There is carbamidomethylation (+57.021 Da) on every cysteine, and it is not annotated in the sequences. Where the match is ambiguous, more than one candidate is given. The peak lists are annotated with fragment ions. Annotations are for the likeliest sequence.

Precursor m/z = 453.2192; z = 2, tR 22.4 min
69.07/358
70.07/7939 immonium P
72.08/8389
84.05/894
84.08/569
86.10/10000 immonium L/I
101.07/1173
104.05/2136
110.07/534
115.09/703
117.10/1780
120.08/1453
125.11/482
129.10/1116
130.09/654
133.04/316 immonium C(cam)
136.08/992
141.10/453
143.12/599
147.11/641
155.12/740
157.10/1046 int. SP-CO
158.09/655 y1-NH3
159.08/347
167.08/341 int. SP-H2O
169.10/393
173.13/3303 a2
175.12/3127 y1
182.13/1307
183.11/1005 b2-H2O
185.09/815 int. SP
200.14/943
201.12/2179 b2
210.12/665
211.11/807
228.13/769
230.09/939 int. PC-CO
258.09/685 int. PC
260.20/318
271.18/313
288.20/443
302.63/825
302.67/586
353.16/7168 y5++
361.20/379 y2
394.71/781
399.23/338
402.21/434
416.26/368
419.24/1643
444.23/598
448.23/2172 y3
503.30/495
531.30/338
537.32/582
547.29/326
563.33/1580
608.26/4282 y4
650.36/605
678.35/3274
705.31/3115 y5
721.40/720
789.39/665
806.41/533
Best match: LSPCSWR
Chance of being right: 0.99
Calculated monoisotopic mass: 904.4225 Da; Share of listed intensity explained: 53%; From protein: RNA-splicing ligase RtcB homolog (EmuJ_001000200, A0A068YG30); Protein positions: 15-21; Stretches of unproven order: L1-S2

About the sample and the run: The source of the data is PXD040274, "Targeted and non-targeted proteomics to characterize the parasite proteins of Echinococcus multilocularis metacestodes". Sample: Echinococcus multilocularis. Conditions of this sample: material: metacestode vesicle tissue; method: nanoLC C18, Q Exactive, data-dependent label-free. Enzyme used for proteolysis: trypsin. Fragment ions were generated by HCD.